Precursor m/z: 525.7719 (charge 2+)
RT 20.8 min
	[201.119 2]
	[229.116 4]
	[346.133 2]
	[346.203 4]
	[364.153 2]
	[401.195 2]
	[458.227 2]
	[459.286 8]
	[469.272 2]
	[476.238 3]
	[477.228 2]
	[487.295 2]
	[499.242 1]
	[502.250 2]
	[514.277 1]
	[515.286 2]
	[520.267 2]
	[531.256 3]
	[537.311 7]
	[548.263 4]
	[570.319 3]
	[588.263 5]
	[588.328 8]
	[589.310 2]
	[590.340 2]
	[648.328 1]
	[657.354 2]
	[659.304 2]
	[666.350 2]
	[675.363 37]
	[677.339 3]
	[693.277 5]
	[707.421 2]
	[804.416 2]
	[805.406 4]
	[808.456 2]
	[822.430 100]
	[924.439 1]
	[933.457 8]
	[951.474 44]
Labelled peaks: 201.119 = a2; 229.116 = b2; 346.203 = y3; 459.286 = y4; 476.238 = y8^2; 477.228 = int(FSEL); 570.319 = y5-H2O; 588.328 = y5; 657.354 = y6-H2O; 675.363 = y6; 804.416 = y7-H2O; 805.406 = y7-NH3; 822.430 = y7; 933.457 = y8-H2O; 951.474 = y8
Peptide matches: {"VEFSELAQK": "99%"}
Molecular formula: C47H75N11O16
Calculated mass: 1049.5393 Da
Error: -9.6 ppm
Matched intensity: 79%
Bonds covered: 6 of 8
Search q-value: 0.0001
Protein: C-1-tetrahydrofolate synthase, cytoplasmic (PDIGIT_LOCUS15398, A0A9W4UXH0)
Location: 922-930
Protein's organism: Periconia digitata

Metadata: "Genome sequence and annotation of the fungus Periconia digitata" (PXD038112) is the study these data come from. Species: Periconia digitata. The sample: strain: Y3 (CNCM I-4278); material: mycelium. Proteolytic enzyme: trypsin. Spectra were acquired on timsTOF Pro.